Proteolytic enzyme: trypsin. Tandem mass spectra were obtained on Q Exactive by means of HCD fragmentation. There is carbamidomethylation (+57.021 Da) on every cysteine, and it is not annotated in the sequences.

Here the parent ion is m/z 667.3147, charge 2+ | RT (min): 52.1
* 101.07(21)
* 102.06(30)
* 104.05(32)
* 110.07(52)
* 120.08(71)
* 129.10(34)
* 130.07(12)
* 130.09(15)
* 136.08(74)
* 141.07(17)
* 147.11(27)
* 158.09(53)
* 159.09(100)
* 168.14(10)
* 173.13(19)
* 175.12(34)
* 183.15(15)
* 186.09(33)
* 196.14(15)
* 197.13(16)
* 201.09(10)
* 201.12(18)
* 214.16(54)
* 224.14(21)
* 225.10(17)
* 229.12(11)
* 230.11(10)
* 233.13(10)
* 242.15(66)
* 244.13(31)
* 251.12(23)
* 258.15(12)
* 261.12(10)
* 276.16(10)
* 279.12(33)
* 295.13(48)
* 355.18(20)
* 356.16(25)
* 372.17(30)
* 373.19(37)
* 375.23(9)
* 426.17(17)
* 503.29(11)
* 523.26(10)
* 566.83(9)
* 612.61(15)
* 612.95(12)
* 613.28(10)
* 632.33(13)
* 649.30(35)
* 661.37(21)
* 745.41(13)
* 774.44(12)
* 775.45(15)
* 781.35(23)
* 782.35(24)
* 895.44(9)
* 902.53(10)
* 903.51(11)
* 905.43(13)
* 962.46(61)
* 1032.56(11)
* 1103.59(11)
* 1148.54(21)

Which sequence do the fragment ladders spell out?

Neutral precursor mass: 1332.615 Da, from m/z 667.3147 at charge 2+.

y ladder from the C-terminus, baseline water + proton = 19.018:
y1 147.11: +128.09 = K
y2 276.16: +129.05 = E
y3 375.23: +99.07 = V
y5 632.33: +257.10 = a gap consistent with A + W, or C(+57.02) + P, or E + Q
y6 745.41: +113.08 = L/I
y7 905.43: +160.02 = C(+57.02)
y8 962.46: +57.03 = G
y9 1148.54: +186.08 = W
Taking the last y ion from MH+ leaves 185.08 = a gap consistent with A + N, or G + Q

From a start of one proton (1.007), the b ions read from the N-terminal end:
b2 186.09: +185.08 = a gap consistent with A + N, or G + Q
b3 372.17: +186.08 = W

Reading, N- to C-terminus: [gap 185.08]WGCL[gap 257.10]VEK (unresolved stretches are given as masses). L stands for leucine or isoleucine, which have the same mass.

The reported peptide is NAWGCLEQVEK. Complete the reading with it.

NA weighs 185.080, for the gap of 185.08.
EQ weighs 257.101, for the gap of 257.10.
Peptide mass: 1332.613 Da (calculated).

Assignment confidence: 99%
Labelled peaks: immonium Q at 101.07 | immonium E at 102.06 | y1-H2O at 129.10 | y1-NH3 at 130.09 | y1 at 147.11 | a2 at 158.09 | immonium W at 159.09 | b2 at 186.09 | y2-H2O at 258.15 | y2 at 276.16 | b3 at 372.17 | y3 at 375.23 | y5 at 632.33 | y6 at 745.41 | y7 at 905.43 | y8 at 962.46 | y9 at 1148.54